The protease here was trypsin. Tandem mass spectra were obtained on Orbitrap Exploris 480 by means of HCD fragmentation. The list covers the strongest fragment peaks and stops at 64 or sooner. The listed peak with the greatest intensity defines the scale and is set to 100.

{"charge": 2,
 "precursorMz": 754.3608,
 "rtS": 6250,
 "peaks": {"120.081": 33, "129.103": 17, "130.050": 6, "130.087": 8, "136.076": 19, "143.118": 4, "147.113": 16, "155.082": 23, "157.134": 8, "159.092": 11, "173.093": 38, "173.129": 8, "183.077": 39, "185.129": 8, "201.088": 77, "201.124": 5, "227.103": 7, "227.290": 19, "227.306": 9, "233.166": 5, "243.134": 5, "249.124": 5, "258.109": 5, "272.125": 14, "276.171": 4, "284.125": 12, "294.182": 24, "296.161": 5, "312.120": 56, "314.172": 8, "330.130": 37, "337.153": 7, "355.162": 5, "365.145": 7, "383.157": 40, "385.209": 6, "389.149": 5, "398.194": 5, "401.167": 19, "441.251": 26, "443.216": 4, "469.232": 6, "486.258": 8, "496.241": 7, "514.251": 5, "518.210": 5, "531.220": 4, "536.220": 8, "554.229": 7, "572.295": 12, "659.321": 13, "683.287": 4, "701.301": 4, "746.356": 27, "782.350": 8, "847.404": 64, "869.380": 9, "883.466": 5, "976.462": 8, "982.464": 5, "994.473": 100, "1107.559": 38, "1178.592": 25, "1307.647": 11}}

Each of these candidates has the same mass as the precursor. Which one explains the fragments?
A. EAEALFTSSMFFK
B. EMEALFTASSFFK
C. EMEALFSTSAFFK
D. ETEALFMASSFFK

Answer: A

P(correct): 99%
Assigned peaks: 147.113 y1, 294.182 y2, 441.251 y3, 572.295 y4, 659.321 y5, 746.356 y6, 847.404 y7, 994.473 y8, 1107.559 y9, 1178.592 y10, 1307.647 y11, 201.088 b2, 330.130 b3, 401.167 b4, 514.251 b5, 129.103 y1-H2O, 130.087 y1-NH3, 276.171 y2-H2O, 976.462 y8-H2O, 183.077 b2-H2O, 312.120 b3-H2O, 383.157 b4-H2O, 496.241 b5-H2O, 173.093 a2, 486.258 a5, 157.134 int AL-CO, 185.129 int AL, 249.124 int FT, 272.125 int AEA, 296.161 int EAL-H2O, 314.172 int EAL, 385.209 int AEAL, 120.081 Imm-F